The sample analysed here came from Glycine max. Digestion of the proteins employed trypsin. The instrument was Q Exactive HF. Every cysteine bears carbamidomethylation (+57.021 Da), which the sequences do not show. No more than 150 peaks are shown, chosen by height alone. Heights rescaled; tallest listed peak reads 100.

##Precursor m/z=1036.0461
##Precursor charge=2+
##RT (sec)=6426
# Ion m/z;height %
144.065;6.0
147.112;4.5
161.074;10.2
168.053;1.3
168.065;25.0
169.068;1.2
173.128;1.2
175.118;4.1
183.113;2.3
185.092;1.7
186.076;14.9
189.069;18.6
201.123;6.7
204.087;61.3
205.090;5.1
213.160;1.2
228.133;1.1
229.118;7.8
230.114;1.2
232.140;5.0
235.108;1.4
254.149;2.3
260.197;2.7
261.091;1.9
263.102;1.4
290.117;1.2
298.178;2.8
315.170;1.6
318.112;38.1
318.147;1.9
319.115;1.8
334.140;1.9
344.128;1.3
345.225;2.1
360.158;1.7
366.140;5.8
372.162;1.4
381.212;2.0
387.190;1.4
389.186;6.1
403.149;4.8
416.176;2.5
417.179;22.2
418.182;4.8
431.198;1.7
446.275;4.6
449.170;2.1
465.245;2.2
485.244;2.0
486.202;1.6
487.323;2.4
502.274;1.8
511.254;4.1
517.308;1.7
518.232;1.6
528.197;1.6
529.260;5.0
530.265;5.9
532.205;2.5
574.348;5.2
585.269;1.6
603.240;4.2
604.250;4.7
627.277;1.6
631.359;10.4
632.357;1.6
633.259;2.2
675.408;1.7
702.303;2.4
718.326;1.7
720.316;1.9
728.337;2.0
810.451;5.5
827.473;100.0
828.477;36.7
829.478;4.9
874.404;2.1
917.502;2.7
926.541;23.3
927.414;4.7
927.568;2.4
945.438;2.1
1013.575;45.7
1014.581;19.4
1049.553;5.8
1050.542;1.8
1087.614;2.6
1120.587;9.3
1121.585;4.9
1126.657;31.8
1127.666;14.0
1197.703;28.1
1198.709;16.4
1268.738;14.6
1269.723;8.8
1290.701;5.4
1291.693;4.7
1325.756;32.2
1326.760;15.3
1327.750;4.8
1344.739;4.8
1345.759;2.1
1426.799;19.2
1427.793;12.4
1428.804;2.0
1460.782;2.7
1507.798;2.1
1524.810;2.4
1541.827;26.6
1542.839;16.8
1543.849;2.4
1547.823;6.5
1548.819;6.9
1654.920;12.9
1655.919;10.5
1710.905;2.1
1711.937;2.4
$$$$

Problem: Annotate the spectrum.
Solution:
mz,ion
161.074,a2
173.128,internal-LS-CO
175.118,y1
183.113,internal-LS-H2O
189.069,b2
201.123,internal-LS
213.160,internal-VI
229.118,internal-EV
230.114,internal-TGA
232.140,y2
254.149,internal-PVG
261.091,internal-ME
290.117,a3
318.112,b3
319.115,b3 iso1
345.225,y3
360.158,internal-MEV
387.190,internal-IDTG
389.186,a4
417.179,b4
418.182,b4 iso1
446.275,y4
517.308,y5
530.265,b5
627.277,b6-H2O
631.359,y7
632.357,y7 iso1
728.337,b7-H2O
810.451,y9-NH3
827.473,y9
828.477,y9 iso1
829.478,y9 iso2
874.404,b9
926.541,y10
927.414,b10-H2O
945.438,b10
1013.575,y11
1014.581,y11 iso1
1126.657,y12
1127.666,y12 iso1
1197.703,y13
1198.709,y13 iso1
1268.738,y14
1325.756,y15
1326.760,y15 iso1
1426.799,y16
1427.793,y16 iso1
1428.804,y16 iso2
1524.810,y17-NH3
1541.827,y17
1542.839,y17 iso1
1543.849,y17 iso2
1654.920,y18
1655.919,y18 iso1

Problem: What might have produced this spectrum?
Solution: GMEVIDTGAALSVPVGGATLGR 99%

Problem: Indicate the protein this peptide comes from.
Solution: ATP synthase subunit beta, chloroplastic (atpB, Q2PMV0), residues 88 to 109; number of other genes with the same peptide: 1.

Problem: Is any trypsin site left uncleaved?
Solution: Zero.

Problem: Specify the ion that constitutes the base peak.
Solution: m/z 827.473: y9, the last 9 residues (PVGGATLGR), charge 1+.

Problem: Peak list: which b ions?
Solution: b2, b3, b4, b5, b9 and b10.